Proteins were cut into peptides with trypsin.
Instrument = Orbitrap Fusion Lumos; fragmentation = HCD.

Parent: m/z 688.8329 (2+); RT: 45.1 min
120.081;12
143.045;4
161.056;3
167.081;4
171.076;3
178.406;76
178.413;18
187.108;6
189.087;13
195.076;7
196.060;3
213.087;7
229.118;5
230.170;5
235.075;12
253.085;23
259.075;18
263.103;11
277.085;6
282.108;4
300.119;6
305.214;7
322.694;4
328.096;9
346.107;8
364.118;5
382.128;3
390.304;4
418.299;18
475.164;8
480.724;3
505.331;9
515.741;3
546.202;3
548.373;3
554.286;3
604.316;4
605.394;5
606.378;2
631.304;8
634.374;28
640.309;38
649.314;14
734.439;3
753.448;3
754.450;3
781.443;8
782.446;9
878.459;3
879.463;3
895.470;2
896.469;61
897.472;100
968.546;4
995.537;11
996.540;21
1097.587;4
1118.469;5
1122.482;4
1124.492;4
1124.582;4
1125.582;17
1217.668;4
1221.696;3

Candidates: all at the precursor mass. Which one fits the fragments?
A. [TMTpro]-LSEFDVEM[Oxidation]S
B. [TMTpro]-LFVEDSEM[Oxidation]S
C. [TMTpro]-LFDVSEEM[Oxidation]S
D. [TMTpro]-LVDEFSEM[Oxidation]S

A fits best. The counts of b and y ions that match are 9 for A, 5 for B, 5 for C and 5 for D.

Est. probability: 0.99
Annotation:
y2	253.085
y3	382.128
b1	418.299
b2	505.331
b3	634.374
b4	781.443
b5	896.469
b6	995.537
b7	1124.582
y2-CH4SO	189.087
y2-H2O	235.075
y3-H2O	364.118
b5-H2O	878.459
a1	390.304
a3	606.378
a4	753.448
immonium F	120.081
whole tag	305.214